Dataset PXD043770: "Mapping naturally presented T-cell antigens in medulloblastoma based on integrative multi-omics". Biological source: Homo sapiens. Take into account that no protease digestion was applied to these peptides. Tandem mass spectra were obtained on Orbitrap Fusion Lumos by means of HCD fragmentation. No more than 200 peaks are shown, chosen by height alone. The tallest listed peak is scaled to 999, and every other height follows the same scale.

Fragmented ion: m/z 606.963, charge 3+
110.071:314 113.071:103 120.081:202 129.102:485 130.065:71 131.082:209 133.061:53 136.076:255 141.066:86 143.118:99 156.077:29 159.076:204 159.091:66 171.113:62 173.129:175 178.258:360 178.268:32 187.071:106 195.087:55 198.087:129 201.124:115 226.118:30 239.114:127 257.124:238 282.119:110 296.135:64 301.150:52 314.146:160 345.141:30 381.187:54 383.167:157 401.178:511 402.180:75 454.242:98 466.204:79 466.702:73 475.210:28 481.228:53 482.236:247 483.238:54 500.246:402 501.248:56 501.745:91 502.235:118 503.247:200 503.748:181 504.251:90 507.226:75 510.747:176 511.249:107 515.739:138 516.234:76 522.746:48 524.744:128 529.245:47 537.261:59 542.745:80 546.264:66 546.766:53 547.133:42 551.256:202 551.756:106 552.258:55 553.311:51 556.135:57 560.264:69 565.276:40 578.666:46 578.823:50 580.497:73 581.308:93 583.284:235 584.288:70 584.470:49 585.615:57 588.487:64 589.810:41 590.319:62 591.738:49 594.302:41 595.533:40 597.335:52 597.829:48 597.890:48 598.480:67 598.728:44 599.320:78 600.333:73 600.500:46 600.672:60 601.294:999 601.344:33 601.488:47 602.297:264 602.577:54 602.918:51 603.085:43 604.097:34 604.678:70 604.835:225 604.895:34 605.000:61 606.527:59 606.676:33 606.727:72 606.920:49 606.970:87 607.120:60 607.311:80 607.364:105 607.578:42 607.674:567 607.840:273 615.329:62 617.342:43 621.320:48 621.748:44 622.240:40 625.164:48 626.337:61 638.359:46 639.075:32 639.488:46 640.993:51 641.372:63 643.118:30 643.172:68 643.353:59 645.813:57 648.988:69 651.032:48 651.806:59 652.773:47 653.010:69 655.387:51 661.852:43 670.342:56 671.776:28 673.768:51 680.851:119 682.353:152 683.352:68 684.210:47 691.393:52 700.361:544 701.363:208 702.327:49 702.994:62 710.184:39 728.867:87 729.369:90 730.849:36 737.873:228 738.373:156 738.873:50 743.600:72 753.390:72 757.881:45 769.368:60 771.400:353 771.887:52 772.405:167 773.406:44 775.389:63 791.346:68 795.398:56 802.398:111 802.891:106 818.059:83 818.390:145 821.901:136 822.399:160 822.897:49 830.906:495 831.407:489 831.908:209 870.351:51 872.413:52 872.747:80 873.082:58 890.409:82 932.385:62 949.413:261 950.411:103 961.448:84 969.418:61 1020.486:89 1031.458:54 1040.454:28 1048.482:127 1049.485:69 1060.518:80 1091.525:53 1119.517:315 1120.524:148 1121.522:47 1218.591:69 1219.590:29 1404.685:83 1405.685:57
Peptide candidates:
1. GTGENYRGNVAVTVSGHT (confidence 99%)
PTMs: none; Chemical formula: C75H119N25O28; Organism: Homo sapiens; Order not fixed by the main ion series: G1-T2, R7-N9, H17-T18
Fragment matches:
imm. H	110.07
a2	131.08
imm. Y	136.08
b2-18	141.07
int VA-28	143.12
b2	159.08
int VA	171.11
int VT-28	173.13
int GE	187.07
int GH	195.09
b3-18	198.09
int VT	201.12
y2-18	239.11
y2	257.12
int SGH	282.12
y3-18	296.14
y6(2+)	301.15
y3	314.15
b4	345.14
int VSGH	381.19
y4-18	383.17
y4	401.18
y4 M+1	402.18
b9-18(2+)	466.20
b9-18(2+) M+1	466.70
b9(2+)	475.21
y5-18	482.24
y5-18 M+1	483.24
y5	500.25
y5 M+1	501.25
b10-18(2+)	515.74
b10-17(2+)	516.23
b10(2+)	524.74
b11-18(2+)	551.26
b11-18(2+) M+1	551.76
b11-18(2+) M+2	552.26
b11(2+)	560.26
y6-18	583.28
y6-18 M+1	584.29
y12-18(2+)	590.32
y12(2+)	599.32
y6	601.29
y6 M+1	602.30
b13-17(2+)	651.81
y13(2+)	680.85
y7-18	682.35
y7-18 M+1	683.35
y7	700.36
y7 M+1	701.36
y14-18(2+)	728.87
y14-18(2+) M+1	729.37
y14(2+)	737.87
y14(2+) M+1	738.37
y14(2+) M+2	738.87
y8-18	753.39
y8	771.40
y8 M+1	772.41
y8 M+2	773.41
y15(2+)	802.40
y16-18(2+)	821.90
y16-17(2+)	822.40
y16-17(2+) M+1	822.90
y16(2+)	830.91
y16(2+) M+1	831.41
y16(2+) M+2	831.91
b9-17	932.39
b9	949.41
b9 M+1	950.41
a10	1020.49
b10-17	1031.46
b10	1048.48
b10 M+1	1049.49
a11	1091.53
b11	1119.52
b11 M+1	1120.52
b11 M+2	1121.52
b12	1218.59
b12 M+1	1219.59